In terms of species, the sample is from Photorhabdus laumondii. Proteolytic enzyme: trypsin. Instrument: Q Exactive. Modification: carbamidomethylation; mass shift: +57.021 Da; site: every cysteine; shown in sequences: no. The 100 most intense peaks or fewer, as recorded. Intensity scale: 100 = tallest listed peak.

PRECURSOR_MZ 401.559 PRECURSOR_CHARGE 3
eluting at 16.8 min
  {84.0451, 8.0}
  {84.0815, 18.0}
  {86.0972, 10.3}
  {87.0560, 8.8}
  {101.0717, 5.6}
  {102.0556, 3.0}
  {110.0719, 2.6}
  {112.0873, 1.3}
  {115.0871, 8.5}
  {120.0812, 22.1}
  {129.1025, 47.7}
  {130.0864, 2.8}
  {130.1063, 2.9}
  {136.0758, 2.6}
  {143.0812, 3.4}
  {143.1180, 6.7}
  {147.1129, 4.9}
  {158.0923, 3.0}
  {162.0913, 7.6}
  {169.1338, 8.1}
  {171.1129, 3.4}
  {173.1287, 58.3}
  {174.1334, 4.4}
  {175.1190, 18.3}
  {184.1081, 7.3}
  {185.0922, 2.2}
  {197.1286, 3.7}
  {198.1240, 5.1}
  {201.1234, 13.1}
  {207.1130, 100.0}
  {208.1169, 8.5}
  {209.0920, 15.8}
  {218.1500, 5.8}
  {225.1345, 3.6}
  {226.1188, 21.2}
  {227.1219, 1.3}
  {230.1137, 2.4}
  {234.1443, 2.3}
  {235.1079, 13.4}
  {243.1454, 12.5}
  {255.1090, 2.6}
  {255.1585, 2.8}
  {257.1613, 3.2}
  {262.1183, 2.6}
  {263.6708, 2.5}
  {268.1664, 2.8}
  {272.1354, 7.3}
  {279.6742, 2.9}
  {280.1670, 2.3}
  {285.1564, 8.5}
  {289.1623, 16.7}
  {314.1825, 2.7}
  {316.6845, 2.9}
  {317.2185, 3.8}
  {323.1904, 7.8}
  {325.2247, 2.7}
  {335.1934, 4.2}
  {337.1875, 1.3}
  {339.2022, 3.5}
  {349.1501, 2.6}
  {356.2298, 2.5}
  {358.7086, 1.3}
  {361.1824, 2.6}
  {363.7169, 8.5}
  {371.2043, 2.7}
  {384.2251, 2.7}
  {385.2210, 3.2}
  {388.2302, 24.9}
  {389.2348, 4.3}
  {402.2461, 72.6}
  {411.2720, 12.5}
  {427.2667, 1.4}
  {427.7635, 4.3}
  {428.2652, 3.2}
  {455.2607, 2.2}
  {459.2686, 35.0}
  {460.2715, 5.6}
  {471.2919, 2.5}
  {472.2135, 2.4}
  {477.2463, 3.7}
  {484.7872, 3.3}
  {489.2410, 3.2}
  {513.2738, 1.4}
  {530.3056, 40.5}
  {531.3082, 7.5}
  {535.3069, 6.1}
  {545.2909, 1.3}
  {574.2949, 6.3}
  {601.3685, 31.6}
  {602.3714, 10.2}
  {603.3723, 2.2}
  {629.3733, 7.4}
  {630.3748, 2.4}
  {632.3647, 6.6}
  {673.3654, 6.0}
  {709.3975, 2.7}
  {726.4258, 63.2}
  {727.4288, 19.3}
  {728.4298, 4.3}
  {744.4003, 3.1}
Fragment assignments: 175.1190 y1 +R | 289.1623 y2 +N | 388.2302 y3 +V | 459.2686 y4 +A | 530.3056 y5 +A | 629.3733 y6 +V | 726.4258 y7 +P | 363.7169 y7^2+ | 427.7635 y8^2+ +K | 484.7872 y9^2+ +N | 235.1079 b2 +SF | 349.1501 b3 +N | 477.2463 b4 +K | 574.2949 b5 +P | 673.3654 b6 +V | 337.1875 b6^2+ | 744.4003 b7 +A | 158.0923 y1-NH3 | 272.1354 y2-NH3 | 371.2043 y3-NH3 | 513.2738 y5-NH3 | 709.3975 y7-NH3 | 207.1130 a2 | 115.0871 internal-AA-CO | 143.0812 internal-AA | 143.1180 internal-VA-CO | 169.1338 internal-PV-CO | 171.1129 internal-VA | 197.1286 internal-PV | 243.1454 internal-NK | 262.1183 internal-FN | 268.1664 internal-PVA | 285.1564 internal-AVN | 325.2247 internal-KPV | 339.2022 internal-PVAA | 84.0815 imm(K-NH3) | 87.0560 imm(N) | 112.0873 imm(R-NH3) | 120.0812 imm(F) | 208.1169 a2 iso1 | 389.2348 y3 iso1 | 428.2652 y8^2+ iso1 | 460.2715 y4 iso1 | 531.3082 y5 iso1 | 630.3748 y6 iso1 | 727.4288 y7 iso1 | 728.4298 y7 iso2
Sequences that fit:
1) SFNKPVAAVNR: 99%
PTMs: none
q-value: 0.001
From protein: Translation initiation factor IF-2 (infB, Q7MYY7)
Residues: 316-326
Taxon: Photorhabdus laumondii
Precursor neutral mass: 1201.655 Da
Termini: one end was not made by the enzyme
Order not shown by the fragments: S1-F2